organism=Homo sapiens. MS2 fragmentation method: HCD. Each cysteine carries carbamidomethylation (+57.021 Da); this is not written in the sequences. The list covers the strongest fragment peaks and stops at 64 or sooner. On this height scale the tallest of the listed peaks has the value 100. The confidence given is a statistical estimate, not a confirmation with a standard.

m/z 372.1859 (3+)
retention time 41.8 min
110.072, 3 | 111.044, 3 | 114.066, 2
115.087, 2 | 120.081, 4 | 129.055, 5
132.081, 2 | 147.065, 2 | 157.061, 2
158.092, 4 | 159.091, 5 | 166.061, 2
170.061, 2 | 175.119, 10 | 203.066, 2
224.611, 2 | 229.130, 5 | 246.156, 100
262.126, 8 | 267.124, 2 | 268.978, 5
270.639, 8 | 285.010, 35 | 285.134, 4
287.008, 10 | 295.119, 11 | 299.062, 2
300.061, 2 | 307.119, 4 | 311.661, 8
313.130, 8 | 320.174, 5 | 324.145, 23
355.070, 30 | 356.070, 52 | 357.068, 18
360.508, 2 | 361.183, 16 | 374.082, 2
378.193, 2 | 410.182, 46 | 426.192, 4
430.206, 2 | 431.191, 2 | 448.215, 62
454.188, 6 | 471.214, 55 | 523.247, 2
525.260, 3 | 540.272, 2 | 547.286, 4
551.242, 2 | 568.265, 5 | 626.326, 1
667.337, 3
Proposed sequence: WHFPVSDAR
Probability: 99%
Molecular formula: C52H71N15O13 | Calculated mass: 1113.5356 Da | Protein: Homeobox protein MOX-1 (MEOX1, P50221)
What each peak is:
  110.072 H immonium
  120.081 F immonium
  158.092 y1-NH3
  159.091 W immonium
  175.119 y1
  203.066 int. SD
  224.611 y4(2+)
  229.130 y2-NH3
  246.156 y2
  285.134 int. HF
  324.145 b2
  361.183 y3
  426.192 b7-H2O(2+)
  430.206 y4-H2O
  431.191 y4-NH3
  448.215 y4
  471.214 b3
  540.272 a4
  547.286 y5
  568.265 b4
  626.326 y6-H2O
  667.337 b5